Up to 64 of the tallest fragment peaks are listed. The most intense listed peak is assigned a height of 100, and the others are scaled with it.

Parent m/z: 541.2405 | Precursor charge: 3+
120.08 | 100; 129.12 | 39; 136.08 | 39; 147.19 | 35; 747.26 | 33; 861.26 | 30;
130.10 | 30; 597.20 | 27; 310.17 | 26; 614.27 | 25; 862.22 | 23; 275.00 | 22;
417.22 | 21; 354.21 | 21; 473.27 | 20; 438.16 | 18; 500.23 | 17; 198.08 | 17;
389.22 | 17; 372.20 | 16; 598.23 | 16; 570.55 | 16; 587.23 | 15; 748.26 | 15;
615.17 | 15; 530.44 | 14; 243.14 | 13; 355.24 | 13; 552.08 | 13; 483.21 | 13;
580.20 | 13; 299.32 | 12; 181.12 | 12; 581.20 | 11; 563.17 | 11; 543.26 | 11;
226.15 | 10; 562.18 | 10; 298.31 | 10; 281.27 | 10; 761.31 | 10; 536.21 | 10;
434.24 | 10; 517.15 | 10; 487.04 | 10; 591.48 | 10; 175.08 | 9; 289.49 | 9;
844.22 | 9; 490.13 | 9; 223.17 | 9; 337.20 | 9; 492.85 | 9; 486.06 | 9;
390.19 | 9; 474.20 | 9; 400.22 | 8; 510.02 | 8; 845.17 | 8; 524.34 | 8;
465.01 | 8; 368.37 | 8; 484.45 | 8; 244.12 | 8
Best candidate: KNEQNFNC[Carbamidomethyl]NYYK [99%]
Modifications: carbamidomethylation on C8; Calculated monoisotopic mass: 1620.6991 Da; Precursor error: +0.4 ppm
Interpreted peaks: 120.08 = immonium F, 129.12 = y1-H2O, 136.08 = immonium Y, 147.19 = y1, 226.15 = b2-NH3, 243.14 = b2, 310.17 = y2, 372.20 = b3, 438.16 = b7++, 473.27 = y3, 474.20 = y3 M+1, 483.21 = b4-NH3, 500.23 = b4, 562.18 = y8++, 587.23 = y4, 614.27 = b5, 747.26 = y5, 748.26 = y5 M+1, 761.31 = b6, 861.26 = y6

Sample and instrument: Sample from Plasmodium berghei anka. Recorded for this sample: strain: ANKA. Fragment tolerance: 0.5 m/z.